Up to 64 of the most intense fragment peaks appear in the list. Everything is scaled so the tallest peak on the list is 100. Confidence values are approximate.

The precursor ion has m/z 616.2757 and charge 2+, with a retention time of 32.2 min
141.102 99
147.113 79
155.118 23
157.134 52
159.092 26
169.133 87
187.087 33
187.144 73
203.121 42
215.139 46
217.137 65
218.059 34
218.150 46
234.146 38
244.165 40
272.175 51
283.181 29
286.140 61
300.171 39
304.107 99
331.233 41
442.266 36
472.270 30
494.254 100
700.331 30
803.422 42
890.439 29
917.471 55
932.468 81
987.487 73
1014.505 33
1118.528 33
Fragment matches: y1 +K at 147.11, y4 +PLD at 472.27, y9 at 1014.51, b2 +GC(+57.02) at 218.06
Proposed peptide: GC(+57.02)PDGLC(+57.02)PLDK
Reliability: 90%
PTMs: carbamidomethylation on C2 and carbamidomethylation on C7
Precursor mass error: -0.4 ppm
Intensity explained: 11%
Backbone bonds with an ion: 3 of 10
Source protein: Lysophosphatidic acid phosphatase type 6 (ACP6, A6H757)
Species: Bos taurus
Measured neutral mass: 1230.537 Da
Residues the ladder does not order: G1-C2, P3-C7, P8-D10

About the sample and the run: The sample analysed here came from Bos taurus. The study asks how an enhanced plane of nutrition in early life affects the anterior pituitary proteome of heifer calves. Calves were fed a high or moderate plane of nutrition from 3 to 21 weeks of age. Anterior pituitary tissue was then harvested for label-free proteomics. The sample: material: anterior pituitary; treatment: high plane of nutrition; time: 21 weeks of age. The protease used was trypsin. Spectra were recorded on Q Exactive HF using HCD fragmentation.